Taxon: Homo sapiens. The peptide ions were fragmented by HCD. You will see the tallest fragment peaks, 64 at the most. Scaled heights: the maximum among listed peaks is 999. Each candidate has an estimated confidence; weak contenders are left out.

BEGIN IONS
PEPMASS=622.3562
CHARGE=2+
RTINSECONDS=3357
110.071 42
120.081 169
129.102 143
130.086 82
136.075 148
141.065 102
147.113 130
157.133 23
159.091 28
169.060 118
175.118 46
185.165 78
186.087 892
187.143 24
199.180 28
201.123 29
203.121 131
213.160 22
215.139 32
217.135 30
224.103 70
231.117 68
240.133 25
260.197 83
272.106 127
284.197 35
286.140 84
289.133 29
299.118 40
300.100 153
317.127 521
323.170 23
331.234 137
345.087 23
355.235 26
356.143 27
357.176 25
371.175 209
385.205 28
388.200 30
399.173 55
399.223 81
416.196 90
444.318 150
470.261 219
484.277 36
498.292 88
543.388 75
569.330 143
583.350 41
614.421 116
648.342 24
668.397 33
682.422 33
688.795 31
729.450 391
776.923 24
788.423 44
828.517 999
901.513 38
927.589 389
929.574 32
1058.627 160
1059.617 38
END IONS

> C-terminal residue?
Lysine, written K.

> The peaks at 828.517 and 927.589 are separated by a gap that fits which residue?
A gap of 99.072 fits valine (V), residue mass 99.068.

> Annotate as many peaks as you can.
m/z 129.102: y1-H2O
m/z 130.086: y1-NH3
m/z 147.113: y1
m/z 169.060: b2-NH3
m/z 185.165: int VL-CO
m/z 186.087: b2
m/z 203.121: int MV-CO
m/z 213.160: int VL
m/z 231.117: int MV
m/z 260.197: y2
m/z 284.197: int AVL
m/z 286.140: int VDA
m/z 289.133: a3
m/z 299.118: b3-H2O
m/z 300.100: b3-NH3
m/z 317.127: b3
m/z 331.234: y3
m/z 355.235: int AVLA
m/z 385.205: int VVDA
m/z 388.200: a4
m/z 399.173: b4-NH3
m/z 399.223: int DAVL
m/z 416.196: b4
m/z 444.318: y4
m/z 543.388: y5
m/z 614.421: y6
m/z 729.450: y7
m/z 828.517: y8
m/z 927.589: y9
m/z 1058.627: y10

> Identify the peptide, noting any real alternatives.
ANMVVDAVLAIK (99%)

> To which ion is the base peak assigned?
The ion y8 gives the peak at m/z 828.517; it corresponds to the last 8 residues (VDAVLAIK), charge 1+.